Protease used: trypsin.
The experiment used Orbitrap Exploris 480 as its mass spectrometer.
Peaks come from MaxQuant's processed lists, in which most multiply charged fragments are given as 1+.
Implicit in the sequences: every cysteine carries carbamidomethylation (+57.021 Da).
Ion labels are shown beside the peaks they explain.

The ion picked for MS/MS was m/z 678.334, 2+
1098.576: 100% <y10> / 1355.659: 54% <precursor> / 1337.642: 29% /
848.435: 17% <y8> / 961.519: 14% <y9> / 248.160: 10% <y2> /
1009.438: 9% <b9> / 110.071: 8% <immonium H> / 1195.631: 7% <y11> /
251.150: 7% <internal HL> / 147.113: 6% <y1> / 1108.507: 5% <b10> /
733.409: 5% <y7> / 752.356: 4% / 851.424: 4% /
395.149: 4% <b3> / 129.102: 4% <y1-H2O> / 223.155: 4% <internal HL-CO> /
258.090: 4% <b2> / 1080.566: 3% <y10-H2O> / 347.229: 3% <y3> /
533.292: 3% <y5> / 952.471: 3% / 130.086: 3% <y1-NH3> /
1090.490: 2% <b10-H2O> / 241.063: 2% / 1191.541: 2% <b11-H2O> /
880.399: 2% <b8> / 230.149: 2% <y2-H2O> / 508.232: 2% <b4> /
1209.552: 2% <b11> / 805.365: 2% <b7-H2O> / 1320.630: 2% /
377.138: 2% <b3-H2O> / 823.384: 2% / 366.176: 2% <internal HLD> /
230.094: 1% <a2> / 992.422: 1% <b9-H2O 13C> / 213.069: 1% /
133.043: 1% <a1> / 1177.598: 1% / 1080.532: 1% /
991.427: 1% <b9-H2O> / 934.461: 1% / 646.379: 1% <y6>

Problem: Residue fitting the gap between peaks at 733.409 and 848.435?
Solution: Between the peaks lies a gap of 115.026, matching aspartate (D), for which the residue mass is 115.027.

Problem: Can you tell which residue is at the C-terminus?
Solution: The residue is lysine (K).

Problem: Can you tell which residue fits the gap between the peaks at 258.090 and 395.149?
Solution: For a gap of 137.059, the match is histidine (H), with residue mass 137.059.

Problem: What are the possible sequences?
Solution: CPHLDSIGEVTK
Probability correct: 99%